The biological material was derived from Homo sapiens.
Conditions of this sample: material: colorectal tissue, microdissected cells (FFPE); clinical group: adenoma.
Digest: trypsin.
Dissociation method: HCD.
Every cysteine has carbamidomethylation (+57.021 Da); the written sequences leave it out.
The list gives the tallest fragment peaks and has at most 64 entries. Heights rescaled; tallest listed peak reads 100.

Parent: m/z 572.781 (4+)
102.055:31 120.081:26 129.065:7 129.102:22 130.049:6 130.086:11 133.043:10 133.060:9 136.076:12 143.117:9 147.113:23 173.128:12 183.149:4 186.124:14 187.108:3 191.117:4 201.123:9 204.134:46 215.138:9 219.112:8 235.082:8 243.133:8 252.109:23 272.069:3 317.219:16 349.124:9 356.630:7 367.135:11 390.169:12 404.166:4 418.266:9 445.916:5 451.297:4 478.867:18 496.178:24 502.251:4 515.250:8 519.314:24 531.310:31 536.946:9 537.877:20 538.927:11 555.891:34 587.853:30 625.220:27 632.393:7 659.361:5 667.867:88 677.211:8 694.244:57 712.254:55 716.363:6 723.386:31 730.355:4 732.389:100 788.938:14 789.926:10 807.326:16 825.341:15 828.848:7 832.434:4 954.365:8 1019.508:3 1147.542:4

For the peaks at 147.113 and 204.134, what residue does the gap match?
Peak-to-peak difference 57.021; matches glycine (G), residue mass 57.021.

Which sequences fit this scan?
1) NHDEESLECLCRLLTTIGK - very strong

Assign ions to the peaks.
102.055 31 imm E
120.081 26 none
129.065 7 none
129.102 22 y1-H2O
130.049 6 none
130.086 11 y1-NH3
133.043 10 imm C(cam)
133.060 9 none
136.076 12 none
143.117 9 none
147.113 23 y1
173.128 12 none
183.149 4 none
186.124 14 y2-H2O
187.108 3 y2-NH3
191.117 4 none
201.123 9 y4-NH3++
204.134 46 y2
215.138 9 int. LT
219.112 8 none
235.082 8 b2-NH3
243.133 8 int. LE
252.109 23 b2
272.069 3 none
317.219 16 y3
349.124 9 b3-H2O
356.630 7 b6++
367.135 11 b3
390.169 12 none
404.166 4 b7-H2O++
418.266 9 y4
445.916 5 none
451.297 4 y8++
478.867 18 none
496.178 24 b4
502.251 4 none
515.250 8 none
519.314 24 y5
531.310 31 y9++
536.946 9 none
537.877 20 none
538.927 11 none
555.891 34 none
587.853 30 y10++
625.220 27 b5
632.393 7 y6
659.361 5 y11-NH3++
667.867 88 y11++
677.211 8 none
694.244 57 b6-H2O
712.254 55 b6
716.363 6 none
723.386 31 y12-H2O++
730.355 4 none
732.389 100 y12++
788.938 14 y13++
789.926 10 none
807.326 16 b7-H2O
825.341 15 b7
828.848 7 none
832.434 4 none
954.365 8 none
1019.508 3 none
1147.542 4 none

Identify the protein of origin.
Eukaryotic translation initiation factor 4 gamma 3 (EIF4G3, O43432), residues 920 to 938 (other genes whose proteins hold it: 1).

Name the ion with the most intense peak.
That's y12++ at m/z 732.389, in other words the last 12 residues (ECLCRLLTTIGK), charge 2+.

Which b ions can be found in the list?
b2, b3, b4, b5, b6 and b7.